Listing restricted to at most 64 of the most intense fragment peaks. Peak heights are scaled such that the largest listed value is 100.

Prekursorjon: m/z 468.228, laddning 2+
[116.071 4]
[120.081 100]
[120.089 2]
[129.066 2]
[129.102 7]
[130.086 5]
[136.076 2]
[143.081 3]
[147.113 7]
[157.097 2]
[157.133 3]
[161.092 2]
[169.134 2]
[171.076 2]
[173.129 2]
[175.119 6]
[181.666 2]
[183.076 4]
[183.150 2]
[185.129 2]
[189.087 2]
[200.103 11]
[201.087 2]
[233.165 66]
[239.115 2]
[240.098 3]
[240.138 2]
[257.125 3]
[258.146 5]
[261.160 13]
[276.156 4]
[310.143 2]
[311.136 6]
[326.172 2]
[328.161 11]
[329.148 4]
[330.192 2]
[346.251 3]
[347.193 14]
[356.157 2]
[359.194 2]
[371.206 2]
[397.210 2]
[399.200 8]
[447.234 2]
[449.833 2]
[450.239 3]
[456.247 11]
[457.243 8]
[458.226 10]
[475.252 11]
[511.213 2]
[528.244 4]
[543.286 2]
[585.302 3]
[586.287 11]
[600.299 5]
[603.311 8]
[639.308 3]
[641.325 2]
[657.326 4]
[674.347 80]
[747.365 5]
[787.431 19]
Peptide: STFGSPPDK
Posterior probability: 99%
Formula: C41H62N10O15 | Calculated monoisotopic mass: 934.4396 Da | Matched intensity: 29% | Bonds covered: 5 of 8 | Observed mass: 934.441 Da
Identified fragments: 120.081 (immonium F), 129.102 (y1-H2O), 130.086 (y1-NH3), 147.113 (y1), 161.092 (a2), 171.076 (b2-H2O), 189.087 (b2), 310.143 (internal PPD), 359.194 (y3), 456.247 (y4), 600.299 (y6), 747.365 (y7)
Probable co-eluting peptide: FLAQQAEK/2 at m/z 467.75, with 261.160 (b2), 276.156 (y2), 347.193 (y3), 475.252 (y4), 603.311 (y5), 674.347 (y6), 787.431 (y7)

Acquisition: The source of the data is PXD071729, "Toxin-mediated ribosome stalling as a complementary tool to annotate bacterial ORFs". The sample was prepared from Mycobacterium tuberculosis H37Rv. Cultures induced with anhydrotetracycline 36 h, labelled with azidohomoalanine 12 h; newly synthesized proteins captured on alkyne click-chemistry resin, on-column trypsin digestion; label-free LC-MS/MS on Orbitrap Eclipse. The enzyme used for digestion was trypsin. The mass spectrometer used for acquisition was Orbitrap Eclipse.